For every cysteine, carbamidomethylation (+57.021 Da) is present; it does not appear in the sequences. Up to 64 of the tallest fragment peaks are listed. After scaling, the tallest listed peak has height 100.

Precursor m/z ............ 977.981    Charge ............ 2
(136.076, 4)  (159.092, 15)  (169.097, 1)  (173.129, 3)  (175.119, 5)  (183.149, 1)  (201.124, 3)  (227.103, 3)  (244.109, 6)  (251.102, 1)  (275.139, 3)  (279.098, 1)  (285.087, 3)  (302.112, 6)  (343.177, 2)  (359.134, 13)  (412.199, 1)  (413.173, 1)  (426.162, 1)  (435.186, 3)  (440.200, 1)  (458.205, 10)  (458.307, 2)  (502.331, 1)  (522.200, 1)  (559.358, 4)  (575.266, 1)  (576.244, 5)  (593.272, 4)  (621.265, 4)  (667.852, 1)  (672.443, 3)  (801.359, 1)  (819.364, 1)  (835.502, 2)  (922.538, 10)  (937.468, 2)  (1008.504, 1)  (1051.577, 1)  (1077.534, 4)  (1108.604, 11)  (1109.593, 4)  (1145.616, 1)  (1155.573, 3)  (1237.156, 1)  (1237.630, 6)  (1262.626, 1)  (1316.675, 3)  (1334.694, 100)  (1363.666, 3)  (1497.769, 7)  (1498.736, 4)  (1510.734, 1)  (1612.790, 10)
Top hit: VGWDYPEGESYLTGLLR (almost certain)
Modifications: none | Molecular formula: C90H131N21O28 | Share of listed intensity explained: 80% | Precursor neutral mass: 1953.947 Da | Residues the ladder does not order: V1-W3, G14-L16
Identified fragments: y12 1334.694, imm(W) 159.092, GWD internal 359.134, y10 1108.604, y8 922.538, y14 1612.790, b4 458.205, y13 1497.769, WD internal 302.112, y11 1237.630, GW internal 244.109, y1 175.119, a5 593.272, b5 621.265, imm(Y) 136.076, y5 559.358, PE internal 227.103, y6 672.443, y12-H2O 1316.675, y4 458.307, b3 343.177, y7 835.502, GWDY internal 522.200, DY internal 279.098, y9 1051.577, SY internal 251.102, y12++ 667.852, b4-H2O 440.200

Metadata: The sample derives from Verticillium dahliae JR2. Sample details: strain: JR2; material: mycelium; medium: potato dextrose medium; time: 72 h growth; extract: GFP-Trap affinity pull-down. Digestion: trypsin. The peptides were measured on Q Exactive HF. Fragments with a clear isotope pattern were recalculated as singly charged ions.